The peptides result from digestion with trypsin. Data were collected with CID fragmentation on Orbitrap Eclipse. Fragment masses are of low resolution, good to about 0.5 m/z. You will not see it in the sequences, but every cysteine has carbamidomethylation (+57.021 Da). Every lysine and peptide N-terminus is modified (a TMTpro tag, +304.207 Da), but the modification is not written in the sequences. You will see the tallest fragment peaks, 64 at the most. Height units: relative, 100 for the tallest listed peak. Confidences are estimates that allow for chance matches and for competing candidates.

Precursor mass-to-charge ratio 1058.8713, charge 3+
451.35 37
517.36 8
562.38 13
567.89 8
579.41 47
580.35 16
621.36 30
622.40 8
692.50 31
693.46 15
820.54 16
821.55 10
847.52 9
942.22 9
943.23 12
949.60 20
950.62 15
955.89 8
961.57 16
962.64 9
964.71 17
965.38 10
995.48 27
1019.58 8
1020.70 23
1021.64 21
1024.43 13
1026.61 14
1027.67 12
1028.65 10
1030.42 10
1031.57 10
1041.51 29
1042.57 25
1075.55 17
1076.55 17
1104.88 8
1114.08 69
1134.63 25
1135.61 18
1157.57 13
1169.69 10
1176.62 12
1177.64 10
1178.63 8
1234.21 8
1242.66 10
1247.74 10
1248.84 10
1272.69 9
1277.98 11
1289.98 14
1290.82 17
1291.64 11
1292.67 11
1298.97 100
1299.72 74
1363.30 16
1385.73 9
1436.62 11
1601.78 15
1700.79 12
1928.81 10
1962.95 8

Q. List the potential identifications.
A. TSQPEDLTDGSYDDVLNAEQLQK [confident]

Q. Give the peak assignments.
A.
451.35 → y1
579.41 → y2
692.50 → y3
820.54 → y4
949.60 → y5
1020.70 → y6
1134.63 → y7
567.89 → y7++
1247.74 → y8
1277.98 → y20++
621.36 → b3
847.52 → b5
1075.55 → b7
1176.62 → b8
964.71 → b15++
1298.97 → b21++
562.38 → y2-NH3
1041.51 → y16-H2O++
580.35 → y2 isotope
622.40 → b3 isotope
693.46 → y3 isotope
821.55 → y4 isotope
950.62 → y5 isotope
1135.61 → y7 isotope
1177.64 → b8 isotope
1248.84 → y8 isotope

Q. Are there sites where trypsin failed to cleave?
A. None were missed.

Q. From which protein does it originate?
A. Armadillo repeat-containing protein 10 (ARMC10, Q8N2F6), residues 78 to 100.

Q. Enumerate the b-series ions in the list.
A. b3, b5, b7, b8, b15 and b21.